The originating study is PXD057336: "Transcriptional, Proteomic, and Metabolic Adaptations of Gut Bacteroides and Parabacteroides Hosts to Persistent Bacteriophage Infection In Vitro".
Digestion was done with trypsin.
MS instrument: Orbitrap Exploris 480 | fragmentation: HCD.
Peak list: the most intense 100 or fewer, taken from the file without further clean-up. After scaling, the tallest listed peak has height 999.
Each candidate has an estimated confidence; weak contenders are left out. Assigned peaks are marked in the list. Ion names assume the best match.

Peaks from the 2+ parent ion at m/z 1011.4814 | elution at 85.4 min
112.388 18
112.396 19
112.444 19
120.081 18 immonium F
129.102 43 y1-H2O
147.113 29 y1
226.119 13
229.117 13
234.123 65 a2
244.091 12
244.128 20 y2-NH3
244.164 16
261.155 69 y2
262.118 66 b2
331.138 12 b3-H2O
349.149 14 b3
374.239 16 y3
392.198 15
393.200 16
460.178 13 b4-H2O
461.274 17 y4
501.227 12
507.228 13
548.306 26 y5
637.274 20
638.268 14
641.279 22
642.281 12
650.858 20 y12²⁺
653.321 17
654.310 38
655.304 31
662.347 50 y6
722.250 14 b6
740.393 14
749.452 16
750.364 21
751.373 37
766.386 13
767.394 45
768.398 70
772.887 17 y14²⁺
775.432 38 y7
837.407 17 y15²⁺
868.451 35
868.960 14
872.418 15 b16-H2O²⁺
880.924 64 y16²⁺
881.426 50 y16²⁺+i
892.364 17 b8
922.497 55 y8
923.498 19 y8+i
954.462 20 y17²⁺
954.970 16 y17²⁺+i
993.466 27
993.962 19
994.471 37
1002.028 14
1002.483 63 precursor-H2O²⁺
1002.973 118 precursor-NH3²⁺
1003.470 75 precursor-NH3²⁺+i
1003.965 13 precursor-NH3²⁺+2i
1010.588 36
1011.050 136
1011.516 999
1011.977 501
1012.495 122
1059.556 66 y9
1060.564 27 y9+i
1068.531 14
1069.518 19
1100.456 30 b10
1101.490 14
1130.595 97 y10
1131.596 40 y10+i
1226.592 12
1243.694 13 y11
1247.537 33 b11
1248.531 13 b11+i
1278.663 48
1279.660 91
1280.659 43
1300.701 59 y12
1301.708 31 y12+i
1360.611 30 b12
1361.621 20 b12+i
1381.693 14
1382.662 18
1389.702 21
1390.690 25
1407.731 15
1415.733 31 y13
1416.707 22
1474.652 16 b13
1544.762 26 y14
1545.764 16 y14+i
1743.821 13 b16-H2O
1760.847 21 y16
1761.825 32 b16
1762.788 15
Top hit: NFSEEDGIAHFINSSLNK (99%)
Formula: C88H132N24O31 | Precursor mass error: -0.4 ppm | Share of listed intensity explained: 37% | Backbone bonds with an ion: 17 of 17 | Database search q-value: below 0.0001 | Observed mass: 2020.948 Da